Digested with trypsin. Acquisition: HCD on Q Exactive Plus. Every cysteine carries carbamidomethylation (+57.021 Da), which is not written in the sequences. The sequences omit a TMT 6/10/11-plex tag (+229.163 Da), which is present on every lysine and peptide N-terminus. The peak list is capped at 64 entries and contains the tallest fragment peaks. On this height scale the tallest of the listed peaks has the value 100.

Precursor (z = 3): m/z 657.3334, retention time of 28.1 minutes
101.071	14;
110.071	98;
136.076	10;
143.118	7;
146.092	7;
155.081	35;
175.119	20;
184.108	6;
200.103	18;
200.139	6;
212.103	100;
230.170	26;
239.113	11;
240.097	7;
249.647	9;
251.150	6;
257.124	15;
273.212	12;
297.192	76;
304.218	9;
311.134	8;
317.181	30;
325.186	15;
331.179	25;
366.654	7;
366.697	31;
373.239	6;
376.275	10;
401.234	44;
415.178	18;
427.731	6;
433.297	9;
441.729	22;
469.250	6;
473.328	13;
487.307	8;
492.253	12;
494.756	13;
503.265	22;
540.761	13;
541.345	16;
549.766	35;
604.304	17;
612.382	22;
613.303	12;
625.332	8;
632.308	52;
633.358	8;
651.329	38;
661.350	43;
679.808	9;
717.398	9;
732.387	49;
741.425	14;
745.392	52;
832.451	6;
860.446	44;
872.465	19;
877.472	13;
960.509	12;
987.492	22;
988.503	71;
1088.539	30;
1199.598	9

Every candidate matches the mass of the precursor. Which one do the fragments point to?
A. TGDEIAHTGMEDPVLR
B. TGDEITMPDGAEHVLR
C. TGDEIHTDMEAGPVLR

Answer: C
The b and y ion matches total 5 for A, 5 for B and 15 for C.

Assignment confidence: firm
Annotated peaks: 110.071 immonium H; 175.119 y1; 230.170 whole tag; 325.186 AGPV internal; 427.731 y8-H2O++; 441.729 b6++; 492.253 b7++; 503.265 b3; 540.761 b8-H2O++; 541.345 y5; 549.766 b8++; 604.304 y11-H2O++; 612.382 y6; 613.303 y11++; 632.308 b4; 651.329 prec-H2O+++; 679.808 b10++; 717.398 a5; 741.425 y7; 745.392 b5; 872.465 y8; 987.492 y9; 1088.539 y10